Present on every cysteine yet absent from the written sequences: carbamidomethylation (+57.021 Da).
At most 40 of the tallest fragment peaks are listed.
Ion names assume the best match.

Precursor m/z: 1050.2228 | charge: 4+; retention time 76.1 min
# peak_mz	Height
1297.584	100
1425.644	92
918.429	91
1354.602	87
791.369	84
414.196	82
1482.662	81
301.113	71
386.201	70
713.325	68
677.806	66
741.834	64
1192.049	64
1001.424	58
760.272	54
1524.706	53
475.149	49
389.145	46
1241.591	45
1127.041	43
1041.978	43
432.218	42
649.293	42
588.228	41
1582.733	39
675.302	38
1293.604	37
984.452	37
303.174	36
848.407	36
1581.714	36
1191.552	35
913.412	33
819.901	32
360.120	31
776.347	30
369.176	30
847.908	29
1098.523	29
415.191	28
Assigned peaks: no ion series assigned
Putative peptide: none found
Measured neutral mass: 4196.862 Da

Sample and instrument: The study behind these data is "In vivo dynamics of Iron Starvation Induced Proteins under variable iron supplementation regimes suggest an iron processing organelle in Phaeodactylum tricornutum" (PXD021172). Source organism: Phaeodactylum tricornutum. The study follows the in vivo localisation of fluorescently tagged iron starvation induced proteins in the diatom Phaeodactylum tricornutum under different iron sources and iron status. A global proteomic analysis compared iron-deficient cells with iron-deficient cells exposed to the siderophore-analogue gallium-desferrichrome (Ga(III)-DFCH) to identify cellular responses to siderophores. Cleavage enzyme: trypsin. Acquisition was done on Q Exactive Plus.